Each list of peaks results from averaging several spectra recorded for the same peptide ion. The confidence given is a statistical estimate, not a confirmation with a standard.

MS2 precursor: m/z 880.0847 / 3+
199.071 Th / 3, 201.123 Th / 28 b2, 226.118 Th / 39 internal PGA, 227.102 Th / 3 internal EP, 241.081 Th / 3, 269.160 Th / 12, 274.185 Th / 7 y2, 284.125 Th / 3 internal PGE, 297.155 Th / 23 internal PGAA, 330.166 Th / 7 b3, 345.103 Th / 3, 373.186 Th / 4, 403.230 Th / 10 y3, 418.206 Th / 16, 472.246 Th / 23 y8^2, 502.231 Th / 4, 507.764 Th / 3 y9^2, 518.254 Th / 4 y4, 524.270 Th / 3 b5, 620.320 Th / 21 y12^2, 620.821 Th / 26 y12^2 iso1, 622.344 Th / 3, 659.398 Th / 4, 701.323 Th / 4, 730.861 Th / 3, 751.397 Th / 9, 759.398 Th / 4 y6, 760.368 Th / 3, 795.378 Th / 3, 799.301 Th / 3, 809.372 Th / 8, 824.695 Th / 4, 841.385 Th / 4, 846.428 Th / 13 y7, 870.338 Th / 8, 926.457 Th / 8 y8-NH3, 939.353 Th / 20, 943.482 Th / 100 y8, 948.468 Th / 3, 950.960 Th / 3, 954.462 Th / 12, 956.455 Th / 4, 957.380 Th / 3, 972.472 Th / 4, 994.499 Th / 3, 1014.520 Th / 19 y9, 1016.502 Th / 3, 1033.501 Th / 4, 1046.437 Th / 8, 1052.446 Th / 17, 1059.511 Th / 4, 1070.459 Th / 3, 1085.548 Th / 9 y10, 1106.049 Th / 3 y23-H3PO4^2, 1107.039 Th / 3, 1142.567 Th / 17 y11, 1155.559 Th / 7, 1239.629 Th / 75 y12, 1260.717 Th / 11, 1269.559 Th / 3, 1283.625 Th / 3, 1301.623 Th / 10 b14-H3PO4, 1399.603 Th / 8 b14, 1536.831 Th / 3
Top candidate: SLEPPPGS(+79.97)PGEASLPGAAPSLQDEVR
Confidence: more likely than not
Other contenders: SLEPPPGSPGEAS(+79.97)LPGAAPSLQDEVR (less likely)
Too few site-determining ions to place the modification firmly.
Source protein: Coiled-coil domain-containing protein 88B (Ccdc88b, Q4QRL3) | Location: 434-459 | Species: Mus musculus

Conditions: The sample originates from Mus musculus. MS/MS fragmentation: HCD.